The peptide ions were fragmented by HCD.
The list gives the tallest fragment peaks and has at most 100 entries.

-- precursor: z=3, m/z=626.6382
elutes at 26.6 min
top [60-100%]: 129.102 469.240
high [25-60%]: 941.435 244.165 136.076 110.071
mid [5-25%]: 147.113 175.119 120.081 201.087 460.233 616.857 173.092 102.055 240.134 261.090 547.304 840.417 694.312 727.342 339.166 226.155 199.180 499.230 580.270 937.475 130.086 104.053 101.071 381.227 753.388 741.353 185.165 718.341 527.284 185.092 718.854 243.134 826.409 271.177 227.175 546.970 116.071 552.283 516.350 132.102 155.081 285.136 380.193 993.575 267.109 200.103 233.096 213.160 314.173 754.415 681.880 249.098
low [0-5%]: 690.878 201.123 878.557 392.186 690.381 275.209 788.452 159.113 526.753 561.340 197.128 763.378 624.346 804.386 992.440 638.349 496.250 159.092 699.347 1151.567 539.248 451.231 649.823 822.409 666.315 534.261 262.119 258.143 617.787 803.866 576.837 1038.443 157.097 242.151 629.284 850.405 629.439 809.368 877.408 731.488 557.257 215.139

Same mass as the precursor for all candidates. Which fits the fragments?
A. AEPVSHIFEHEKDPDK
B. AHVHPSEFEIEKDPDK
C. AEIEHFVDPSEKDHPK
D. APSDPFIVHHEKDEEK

Which one? C, AEIEHFVDPSEKDHPK. Matches among the b and y ions: 4 for A, 1 for B, 18 for C and 1 for D.

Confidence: high
Peak identities: 129.102 [y1-H2O] | 469.240 [y8^2] | 941.435 [b8] | 244.165 [y2] | 110.071 [immonium H] | 147.113 [y1] | 120.081 [immonium F] | 201.087 [b2] | 460.233 [y8-H2O^2] | 173.092 [a2] | 102.055 [immonium E] | 840.417 [y7] | 694.312 [int. PSEKDH] | 727.342 [b6] | 226.155 [y2-H2O] | 499.230 [int. HFVD] | 580.270 [b5] | 937.475 [y8] | 130.086 [y1-NH3] | 381.227 [y3] | 753.388 [y6] | 826.409 [b7] | 380.193 [int. IEH] | 314.173 [b3] | 526.753 [y9^2] | 624.346 [y5] | 496.250 [y4] | 699.347 [a6] | 1151.567 [y10] | 649.823 [y11^2] | 822.409 [y7-H2O] | 809.368 [b14-NH3^2] | 557.257 [int. PSEKD]